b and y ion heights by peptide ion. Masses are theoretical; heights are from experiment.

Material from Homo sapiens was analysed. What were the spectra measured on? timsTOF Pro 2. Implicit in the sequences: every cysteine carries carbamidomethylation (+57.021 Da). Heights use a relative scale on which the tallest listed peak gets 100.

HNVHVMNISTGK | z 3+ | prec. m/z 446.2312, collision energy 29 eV
244.622; 87 "b4 2+"
294.156; 68 "b5 2+"
351.178; 50 "b3"
392.214; 57 "y4"
488.236; 55 "b4"
505.298; 42 "y5"
587.305; 100 "b5"
619.341; 35 "y6"
750.381; 8 "y7"
832.388; 58 "b7"

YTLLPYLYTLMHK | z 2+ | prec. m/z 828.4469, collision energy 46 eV
265.118; 50 "b2"
284.172; 32 "y2"
378.202; 82 "b3"
415.212; 27 "y3"
491.286; 100 "b4"
528.296; 69 "y4"
588.339; 30 "b5"
629.344; 35 "y5"
751.403; 43 "b6"
792.407; 62 "y6"
905.491; 38 "y7"
1027.550; 16 "b8"
1068.555; 60 "y8"
1165.607; 98 "y9"
1278.692; 23 "y10"
1391.776; 4 "y11"
1509.781; 24 "b12"

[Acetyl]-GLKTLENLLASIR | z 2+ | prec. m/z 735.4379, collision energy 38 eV
341.218; 51 "b3"
375.235; 100 "y3"
442.266; 45 "b4"
446.272; 81 "y4"
555.350; 61 "b5"
798.436; 35 "b7"
911.520; 55 "b8"
915.526; 87 "y8"
1024.604; 78 "b9"
1028.610; 58 "y9"
1095.641; 42 "b10"
1129.658; 59 "y10"
1182.673; 38 "b11"

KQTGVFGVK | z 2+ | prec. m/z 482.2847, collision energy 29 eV
606.361; 100 "y6"
661.367; 56 "b6"
707.409; 76 "y7"
718.388; 88 "b7"
817.457; 49 "b8"
835.467; 96 "y8"

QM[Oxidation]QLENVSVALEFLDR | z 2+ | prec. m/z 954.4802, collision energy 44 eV
276.101; 67 "b2"
290.146; 36 "y2"
403.230; 32 "y3"
404.160; 35 "b3"
517.244; 59 "b4"
550.298; 43 "y4"
646.286; 45 "b5"
679.341; 33 "y5"
760.329; 10 "b6"
792.425; 66 "y6"
859.398; 44 "b7"
863.462; 94 "y7"
946.430; 52 "b8"
962.531; 45 "y8"
1045.498; 24 "b9"
1049.563; 100 "y9"
1116.535; 54 "b10"
1148.631; 32 "y10"
1262.674; 24 "y11"
1358.662; 20 "b12"
1391.717; 25 "y12"
1632.859; 17 "y14"

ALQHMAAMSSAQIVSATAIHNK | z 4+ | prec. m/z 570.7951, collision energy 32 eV
261.156; 43 "y2"
398.215; 37 "y3"
421.230; 52 "y8 2+"
450.246; 42 "b4"
511.299; 67 "y4"
514.736; 40 "b10 2+"
550.255; 38 "b11 2+"
581.286; 100 "b5"
582.336; 35 "y5"
652.324; 27 "b6"
683.383; 57 "y6"
723.361; 17 "b7"
754.421; 22 "y7"
841.453; 39 "y8"
854.401; 28 "b8"
940.521; 60 "y9"
1053.605; 33 "y10"
1099.502; 12 "b11"
1181.664; 11 "y11"
1227.561; 38 "b12"
1252.701; 4 "y12"

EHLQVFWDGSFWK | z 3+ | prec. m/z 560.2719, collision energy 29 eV
267.109; 51 "b2"
333.192; 100 "y2"
380.193; 61 "b3"
480.261; 59 "y3"
508.251; 42 "b4"
528.251; 55 "b8 2+"
567.293; 32 "y4"
607.320; 54 "b5"
624.314; 55 "y5"
739.341; 59 "y6"
754.388; 46 "b6"
766.852; 81 "b12 2+"
925.420; 70 "y7"
1072.489; 40 "y8"

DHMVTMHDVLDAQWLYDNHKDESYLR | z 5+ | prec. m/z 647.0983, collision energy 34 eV
253.093; 30 "b2"
288.203; 36 "y2"
384.134; 28 "b3"
426.678; 24 "b7 2+"
451.266; 28 "y3"
483.202; 32 "b4"
484.192; 17 "b8 2+"
524.265; 39 "y8 2+"
533.726; 72 "b9 2+"
538.298; 9 "y4"
581.286; 44 "y9 2+"
584.250; 19 "b5"
590.268; 35 "b10 2+"
638.799; 44 "y10 2+"
647.781; 73 "b11 2+"
667.341; 24 "y5"
683.300; 82 "b12 2+"
715.290; 72 "b6"
720.331; 100 "y11 2+"
747.329; 32 "b13 2+"
776.873; 81 "y12 2+"
782.368; 63 "y6"
840.369; 25 "b14 2+"
852.349; 19 "b7"
869.913; 50 "y13 2+"
910.463; 41 "y7"
933.942; 15 "y14 2+"
967.376; 23 "b8"
1047.522; 10 "y8"
1066.444; 30 "b9"
1161.565; 3 "y9"
1179.529; 21 "b10"
1276.592; 9 "y10"
1294.555; 15 "b11"
1347.589; 8 "b22 2+"
1365.593; 14 "b12"
1439.655; 26 "y11"
1493.651; 10 "b13"

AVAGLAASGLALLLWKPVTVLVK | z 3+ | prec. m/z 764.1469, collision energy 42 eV
242.150; 69 "b3"
246.181; 27 "y2"
299.171; 29 "b4"
359.265; 28 "y3"
412.255; 47 "b5"
458.334; 35 "y4"
483.293; 26 "b6"
641.362; 20 "b8"
698.383; 20 "b9"
704.968; 43 "y12 2+"
740.487; 40 "y13 2+"
755.503; 100 "y7"
797.029; 49 "y14 2+"
825.539; 53 "y15 2+"
869.055; 47 "y16 2+"
883.598; 17 "y8"
904.574; 45 "y17 2+"
940.093; 35 "y18 2+"
996.635; 30 "y19 2+"
1025.145; 39 "y20 2+"
1060.664; 4 "y21 2+"
1069.677; 19 "y9"
1108.672; 17 "b13"
1182.761; 30 "y10"
1295.845; 36 "y11"
1408.929; 32 "y12"

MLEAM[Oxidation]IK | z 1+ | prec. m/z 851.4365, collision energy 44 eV
245.132; 65 "b2"
260.197; 72 "y2"
374.174; 40 "b3"
478.269; 100 "y4"
592.247; 51 "b5"
607.312; 18 "y5"
705.331; 66 "b6"
720.396; 59 "y6"

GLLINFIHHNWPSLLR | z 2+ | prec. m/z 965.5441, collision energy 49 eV
488.319; 77 "y4"
585.372; 77 "y5"
658.392; 61 "b6"
771.451; 59 "y6"
771.476; 44 "b7"
885.494; 77 "y7"
908.535; 31 "b8"
1022.553; 72 "y8"
1159.612; 100 "y9"
1159.637; 27 "b10"
1272.696; 55 "y10"
1345.716; 16 "b11"
1419.764; 42 "y11"
1533.807; 18 "y12"

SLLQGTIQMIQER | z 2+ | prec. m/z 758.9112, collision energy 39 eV
304.162; 32 "y2"
314.207; 35 "b3"
432.220; 80 "y3"
442.266; 35 "b4"
499.287; 26 "b5"
545.304; 41 "y4"
600.335; 36 "b6"
676.345; 100 "y5"
713.419; 24 "b7"
804.403; 73 "y6"
841.478; 25 "b8"
917.487; 66 "y7"
972.518; 13 "b9"
1018.535; 47 "y8"
1075.556; 84 "y9"
1203.615; 38 "y10"
1316.699; 27 "y11"